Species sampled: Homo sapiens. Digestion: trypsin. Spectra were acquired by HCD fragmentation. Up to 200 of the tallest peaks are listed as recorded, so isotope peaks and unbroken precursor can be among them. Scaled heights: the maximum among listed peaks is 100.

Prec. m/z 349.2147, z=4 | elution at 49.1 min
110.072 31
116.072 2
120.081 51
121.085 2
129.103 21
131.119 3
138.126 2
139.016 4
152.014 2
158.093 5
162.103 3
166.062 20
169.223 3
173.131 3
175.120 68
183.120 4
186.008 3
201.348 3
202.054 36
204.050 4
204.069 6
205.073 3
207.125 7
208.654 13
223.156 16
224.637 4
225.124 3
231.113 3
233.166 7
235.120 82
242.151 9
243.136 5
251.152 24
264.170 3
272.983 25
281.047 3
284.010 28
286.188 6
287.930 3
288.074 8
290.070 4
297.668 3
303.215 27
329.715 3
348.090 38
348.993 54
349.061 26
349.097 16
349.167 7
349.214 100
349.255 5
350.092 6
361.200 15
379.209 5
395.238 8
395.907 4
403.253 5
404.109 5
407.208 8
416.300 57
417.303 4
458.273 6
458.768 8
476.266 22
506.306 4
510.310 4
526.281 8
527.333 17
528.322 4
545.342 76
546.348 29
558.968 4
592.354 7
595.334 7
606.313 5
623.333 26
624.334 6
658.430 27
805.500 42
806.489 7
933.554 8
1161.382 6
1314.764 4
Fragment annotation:
- 175.12: y(1)+ +R
- 303.22: y(2)+ +K
- 416.30: y(3)+ +L
- 208.65: y(3)++
- 545.34: y(4)+ +E
- 658.43: y(5)+ +L
- 329.72: y(5)++
- 805.50: y(6)+ +F
- 403.25: y(6)++
- 933.55: y(7)+ +Q
- 592.35: y(9)++ +HL
- 395.24: y(9)+++
- 158.09: y(1)-NH3+
- 286.19: y(2)-NH3+
- 527.33: y(4)-H2O+
- 528.32: y(4)-NH3+
- 264.17: y(4)-H2O++
- 458.27: y(7)-H2O++
- 458.77: y(7)-NH3++
- 349.21: precursor++++
- 207.13: int. PH-CO
- 223.16: int. HL-CO
- 225.12: int. LE-H2O
- 235.12: int. PH
- 242.15: int. LQ
- 243.14: int. LE
- 251.15: int. HL
- 379.21: int. HLQ
- 476.27: int. PHLQ
- 526.28: int. HLQF
- 623.33: int. PHLQF
- 110.07: immonium H
- 120.08: immonium F
- 121.09: immonium F iso1
- 417.30: y(3)+ iso1
- 546.35: y(4)+ iso1
- 624.33: int. PHLQF iso1
Candidate: LPHLQFLELKR (high)
Formula: C66H108N18O15; Share of listed intensity explained: 65%; Bonds covered: 8 of 10; Source protein: Leucine-rich repeats and immunoglobulin-like domains protein 2 (LRIG2, O94898); Protein positions: 214-224; Species: Homo sapiens; Observed mass: 1392.830 Da